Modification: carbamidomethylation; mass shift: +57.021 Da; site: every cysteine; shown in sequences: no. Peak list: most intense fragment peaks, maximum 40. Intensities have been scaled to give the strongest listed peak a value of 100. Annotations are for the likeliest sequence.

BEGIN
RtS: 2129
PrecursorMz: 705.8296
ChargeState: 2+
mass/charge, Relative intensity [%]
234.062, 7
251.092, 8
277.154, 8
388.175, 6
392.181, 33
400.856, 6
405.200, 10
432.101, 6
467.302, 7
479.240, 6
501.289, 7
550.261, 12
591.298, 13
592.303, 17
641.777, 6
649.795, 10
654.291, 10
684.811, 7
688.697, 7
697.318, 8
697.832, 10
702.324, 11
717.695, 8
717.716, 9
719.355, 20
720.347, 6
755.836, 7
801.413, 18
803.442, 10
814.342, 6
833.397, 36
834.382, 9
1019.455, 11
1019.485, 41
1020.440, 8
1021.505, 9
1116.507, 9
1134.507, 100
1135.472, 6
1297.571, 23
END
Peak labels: [(277.154, "b2"), (388.175, "y3-NH3"), (392.181, "b3"), (405.200, "y3"), (591.298, "y5"), (697.318, "p-NH3^2"), (702.324, "y6-NH3"), (719.355, "y6"), (833.397, "y7"), (1019.485, "y8"), (1116.507, "y9-H2O"), (1134.507, "y9"), (1297.571, "y10")]
Best match: LYDWNQSVEEK (confident)
Formula: C63H91N15O22; Theoretical neutral mass: 1409.6463 Da; Intensity explained: 57%; Taxon: Candidatus Lokiarchaeum; Measured neutral mass: 1409.645 Da; Stretches of unproven order: S7-V8, E9-K11

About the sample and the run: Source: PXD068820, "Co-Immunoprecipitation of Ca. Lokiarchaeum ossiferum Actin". Sample source (organism): Candidatus Lokiarchaeum ossiferum. The sample: material: formaldehyde-crosslinked cell lysate; treatment: IgG beads (control); extract: immunoprecipitation, on-bead digest. The digesting enzyme was trypsin. The peptides were measured on timsTOF HT.